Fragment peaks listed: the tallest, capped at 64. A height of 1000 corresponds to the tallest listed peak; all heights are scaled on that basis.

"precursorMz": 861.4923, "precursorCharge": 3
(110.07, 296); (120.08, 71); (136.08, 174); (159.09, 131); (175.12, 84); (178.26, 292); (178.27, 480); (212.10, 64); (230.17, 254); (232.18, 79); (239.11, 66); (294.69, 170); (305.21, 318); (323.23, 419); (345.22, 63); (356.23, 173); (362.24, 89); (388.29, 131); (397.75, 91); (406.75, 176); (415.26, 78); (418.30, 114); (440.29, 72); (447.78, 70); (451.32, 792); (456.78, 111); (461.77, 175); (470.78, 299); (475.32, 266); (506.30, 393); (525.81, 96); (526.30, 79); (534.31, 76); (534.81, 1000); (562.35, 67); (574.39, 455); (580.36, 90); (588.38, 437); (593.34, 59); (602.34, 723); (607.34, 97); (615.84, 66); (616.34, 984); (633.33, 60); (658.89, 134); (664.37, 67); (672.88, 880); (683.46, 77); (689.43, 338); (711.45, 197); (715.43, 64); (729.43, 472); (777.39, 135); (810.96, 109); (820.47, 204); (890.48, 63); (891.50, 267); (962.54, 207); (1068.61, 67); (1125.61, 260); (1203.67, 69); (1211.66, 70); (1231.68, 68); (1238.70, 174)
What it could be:
#1 [+304.2071]-GLVHTQAGYLLYAAMTHK[+304.2071] [fairly confident]
Mods: a TMTpro tag on the N-terminus and a TMTpro tag on K18
Theoretical neutral mass: 2581.4336 Da
Error: +8.3 ppm
Backbone bonds with an ion: 17 of 17
Protein's organism: Mus musculus
Measured neutral mass: 2581.455 Da
Fragment ions: y(1) (451.32) | y(2) (588.38) | y(2)^2 (294.69) | y(3) (689.43) | y(3)^2 (345.22) | y(4) (820.47) | y(5) (891.50) | y(6) (962.54) | y(7) (1125.61) | y(8) (1238.70) | b(1) (362.24) | b(2) (475.32) | b(3) (574.39) | b(4) (711.45) | b(4)^2 (356.23) | b(5)^2 (406.75) | b(6)^2 (470.78) | b(7)^2 (506.30) | b(8) (1068.61) | b(8)^2 (534.81) | b(9) (1231.68) | b(9)^2 (616.34) | b(10)^2 (672.88) | b(11)^2 (729.43) | b(12)^2 (810.96) | b(5)-H2O^2 (397.75) | b(6)-H2O^2 (461.77) | b(8)-H2O^2 (525.81) | b(8)-NH3^2 (526.30) | b(9)-H2O^2 (607.34) | b(10)-NH3^2 (664.37) | a(4) (683.46) | internal HT (239.11) | immonium H (110.07) | immonium Y (136.08) | tag ion (305.21)

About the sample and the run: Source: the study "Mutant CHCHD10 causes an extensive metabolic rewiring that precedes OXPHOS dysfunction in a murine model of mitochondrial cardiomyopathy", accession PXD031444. Sample source (organism): Mus musculus. Sample details: material: heart. The proteins had been digested by trypsin. Setup: Orbitrap Fusion Lumos, HCD.